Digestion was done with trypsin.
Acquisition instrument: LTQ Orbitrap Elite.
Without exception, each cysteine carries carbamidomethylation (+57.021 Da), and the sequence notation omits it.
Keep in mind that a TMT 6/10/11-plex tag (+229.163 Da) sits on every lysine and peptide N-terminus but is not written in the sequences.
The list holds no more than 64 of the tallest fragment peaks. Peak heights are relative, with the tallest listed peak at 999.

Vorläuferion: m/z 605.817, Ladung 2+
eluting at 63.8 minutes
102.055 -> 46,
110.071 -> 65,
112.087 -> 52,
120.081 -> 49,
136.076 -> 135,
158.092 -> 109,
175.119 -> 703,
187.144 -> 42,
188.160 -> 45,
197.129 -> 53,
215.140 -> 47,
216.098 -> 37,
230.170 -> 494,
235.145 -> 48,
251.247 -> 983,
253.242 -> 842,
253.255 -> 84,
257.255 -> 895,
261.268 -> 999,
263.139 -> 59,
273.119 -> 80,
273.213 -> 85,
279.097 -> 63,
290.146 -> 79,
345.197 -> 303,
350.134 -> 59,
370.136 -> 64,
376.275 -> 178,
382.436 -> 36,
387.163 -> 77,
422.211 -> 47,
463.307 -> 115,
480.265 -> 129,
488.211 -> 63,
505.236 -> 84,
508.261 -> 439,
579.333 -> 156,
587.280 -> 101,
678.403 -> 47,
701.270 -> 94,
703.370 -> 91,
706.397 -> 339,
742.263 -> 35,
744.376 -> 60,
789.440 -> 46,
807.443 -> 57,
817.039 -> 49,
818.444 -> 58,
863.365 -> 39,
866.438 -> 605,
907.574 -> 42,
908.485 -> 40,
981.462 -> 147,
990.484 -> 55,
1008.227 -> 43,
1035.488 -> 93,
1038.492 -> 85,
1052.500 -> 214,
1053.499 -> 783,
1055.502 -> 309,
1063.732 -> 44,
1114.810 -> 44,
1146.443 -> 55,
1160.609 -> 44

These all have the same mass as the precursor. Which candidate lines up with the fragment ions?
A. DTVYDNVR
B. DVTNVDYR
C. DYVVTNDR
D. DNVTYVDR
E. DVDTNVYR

Candidate C. Matched b and y ions by option: 3 for A, 3 for B, 9 for C, 4 for D and 3 for E.

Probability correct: 99%
Interpreted peaks: R-NH3 immonium = 112.087, Y immonium = 136.076, y1-NH3+ = 158.092, y1+ = 175.119, intact tag = 230.170, y2-NH3+ = 273.119, y2+ = 290.146, b1+ = 345.197, y3-NH3+ = 387.163, a2+ = 480.265, y4-NH3+ = 488.211, y4+ = 505.236, b2+ = 508.261, a3+ = 579.333, y5-NH3+ = 587.280, a4+ = 678.403, y6+ = 703.370, b4+ = 706.397, b5-H2O+ = 789.440, b5+ = 807.443, y7+ = 866.438